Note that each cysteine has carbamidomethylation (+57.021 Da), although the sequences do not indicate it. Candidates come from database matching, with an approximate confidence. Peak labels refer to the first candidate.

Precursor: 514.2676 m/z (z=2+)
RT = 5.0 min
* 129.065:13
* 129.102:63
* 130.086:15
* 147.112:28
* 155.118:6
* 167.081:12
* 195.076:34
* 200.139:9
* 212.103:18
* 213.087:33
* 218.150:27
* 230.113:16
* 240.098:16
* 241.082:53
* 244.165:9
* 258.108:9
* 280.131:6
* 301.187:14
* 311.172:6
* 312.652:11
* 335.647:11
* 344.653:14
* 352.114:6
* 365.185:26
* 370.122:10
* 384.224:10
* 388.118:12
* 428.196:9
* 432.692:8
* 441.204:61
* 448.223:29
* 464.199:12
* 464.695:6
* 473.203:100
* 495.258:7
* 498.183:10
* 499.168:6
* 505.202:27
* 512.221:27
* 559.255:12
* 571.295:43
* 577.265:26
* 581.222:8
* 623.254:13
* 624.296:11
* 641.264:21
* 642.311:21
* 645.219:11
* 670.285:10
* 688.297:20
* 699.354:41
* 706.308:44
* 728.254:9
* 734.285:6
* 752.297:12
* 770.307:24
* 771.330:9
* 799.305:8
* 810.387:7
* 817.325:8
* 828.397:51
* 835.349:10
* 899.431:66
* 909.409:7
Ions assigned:
m/z 200.139: b2
m/z 301.187: a3
m/z 311.172: b3-H2O
m/z 571.295: y5
m/z 699.354: y7
m/z 810.387: y8-H2O
m/z 828.397: y8
m/z 899.431: y9
Shortlist:
1) KAEGAPNQGR (prob. 0.90)
Formula: C41H70N16O15
Precursor mass error: -0.0 ppm
Share of listed intensity explained: 18%
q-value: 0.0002
Protein match: Ribosome-binding protein 1 (RRBP1, Q9P2E9)
Position in protein: 211-220
Protein's organism: Homo sapiens
Precursor neutral mass: 1026.521 Da
Order not fixed by the main ion series: G4-A5, P6-R10
Probable co-eluting peptide: QEEEM[+15.9949]M[+15.9949]AK (2+, m/z 514.21): y1 147.112, y2 218.150, b2 258.108, y3 365.185, y4 512.221, y5 641.264, y6 770.307

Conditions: The sample under study is from Homo sapiens. Conditions of this sample: strain: HEK293T; material: cells; genotype: control vector; treatment: control (empty vector); extract: anti-Flag immunoprecipitation. The digestion used trypsin. Acquisition: HCD on Orbitrap Fusion Lumos.